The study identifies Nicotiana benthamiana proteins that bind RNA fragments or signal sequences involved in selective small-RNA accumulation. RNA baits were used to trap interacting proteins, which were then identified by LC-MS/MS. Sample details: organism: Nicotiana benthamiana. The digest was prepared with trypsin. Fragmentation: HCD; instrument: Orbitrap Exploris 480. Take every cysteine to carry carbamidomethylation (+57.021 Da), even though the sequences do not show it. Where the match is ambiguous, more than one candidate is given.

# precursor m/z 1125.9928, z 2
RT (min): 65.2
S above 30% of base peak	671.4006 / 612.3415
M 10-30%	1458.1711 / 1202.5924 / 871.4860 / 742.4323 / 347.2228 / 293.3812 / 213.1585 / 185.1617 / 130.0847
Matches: {"IVNDDTM(+15.99)DEDSEEAPQVTVK": 0.90}
Modified residues: oxidation on M7 | Molecular formula: C91H147N23O41S | Calculated monoisotopic mass: 2249.9846 Da | Error: -6.0 ppm | Explained intensity: 63% | Cleavages seen: 6 of 19 | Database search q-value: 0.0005 | Precursor neutral mass: 2249.971 Da
Fragment annotation:
130.08 y1-NH3
185.16 a2
213.16 b2
347.22 y3
671.40 y6
742.43 y7
871.49 y8
1202.59 y11